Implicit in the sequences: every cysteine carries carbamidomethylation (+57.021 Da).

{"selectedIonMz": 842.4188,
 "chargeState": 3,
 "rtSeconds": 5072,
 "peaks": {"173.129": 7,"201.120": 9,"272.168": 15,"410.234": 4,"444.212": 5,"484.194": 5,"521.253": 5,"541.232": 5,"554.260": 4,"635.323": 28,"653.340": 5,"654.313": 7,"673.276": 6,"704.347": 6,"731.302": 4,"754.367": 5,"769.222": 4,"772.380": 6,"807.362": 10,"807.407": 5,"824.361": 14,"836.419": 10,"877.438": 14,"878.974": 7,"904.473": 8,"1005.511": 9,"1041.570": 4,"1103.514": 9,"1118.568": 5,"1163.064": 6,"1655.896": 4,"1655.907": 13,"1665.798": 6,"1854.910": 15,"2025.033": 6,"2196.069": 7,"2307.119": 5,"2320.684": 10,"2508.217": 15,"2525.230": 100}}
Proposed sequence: VTENGGLTPVVNQLTSLS[Phospho]PEHPR (confidence 0.95)
Elemental formula: C105H174N31O39P
Calculated mass: 2524.2323 Da
Precursor mass error: +0.9 ppm
Measured neutral mass: 2524.235 Da
Stretches of unproven order: V1-T2, G6-L7, P9-S18, P19-H21, P22-R23
Interpreted peaks: a2 at 173.129; b2 at 201.120; y2 at 272.168; b4 at 444.212; y4-NH3 at 521.253; b6-NH3 at 541.232; y5 at 635.323; b7-NH3 at 654.313; y6-H3PO4 at 704.347; b8-H2O at 754.367; b8 at 772.380; p-H2O+++ at 836.419; y15++ at 877.438; y16-H3PO4++ at 878.974; y8-H3PO4 at 904.473; y9-H3PO4 at 1005.511; y21++ at 1163.064; y15-H3PO4 at 1655.896; y16 at 1854.910; y18 at 2025.033; y20 at 2196.069; y21-H2O at 2307.119; p at 2525.230

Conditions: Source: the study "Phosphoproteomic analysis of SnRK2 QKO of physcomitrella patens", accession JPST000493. Recorded for this sample: organism: Physcomitrella patens. Peptides were generated by digestion with trypsin. Run on TripleTOF 5600.